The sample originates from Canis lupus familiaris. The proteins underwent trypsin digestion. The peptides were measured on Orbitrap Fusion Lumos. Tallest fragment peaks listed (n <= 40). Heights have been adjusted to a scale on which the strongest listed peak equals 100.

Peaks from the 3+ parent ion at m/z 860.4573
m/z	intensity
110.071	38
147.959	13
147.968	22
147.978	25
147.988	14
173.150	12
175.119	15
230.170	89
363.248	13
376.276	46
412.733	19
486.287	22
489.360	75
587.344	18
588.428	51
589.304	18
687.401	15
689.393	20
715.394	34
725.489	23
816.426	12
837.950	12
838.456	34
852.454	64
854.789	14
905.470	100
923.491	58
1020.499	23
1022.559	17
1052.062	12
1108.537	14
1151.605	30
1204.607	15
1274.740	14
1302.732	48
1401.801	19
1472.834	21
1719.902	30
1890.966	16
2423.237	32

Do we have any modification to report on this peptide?
Yes (a TMT 6/10/11-plex tag on the N-terminus, a TMT 6/10/11-plex tag on K6 and deamidation on N11).

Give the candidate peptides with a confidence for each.
(tmt)-TEELNK(tmt)EVASN(deam)SELVQSSR (confidence 0.99)

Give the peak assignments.
  175.12 y1
  230.17 intact tag
  587.34 b6^2
  589.30 b3
  689.39 y6
  816.43 b5
  837.95 b11^2
  854.79 precursor-NH3^3
  905.47 y8
  1020.50 y9
  1052.06 b15^2
  1274.74 a7
  1302.73 b7
  1401.80 b8
  1472.83 b9
  1890.97 b13

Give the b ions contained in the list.
b3, b5, b6, b7, b8, b9, b11, b13 and b15.

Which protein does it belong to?
Keratin, type I cytoskeletal 16 (KRT16, P08779, Homo sapiens), residues 312 to 330.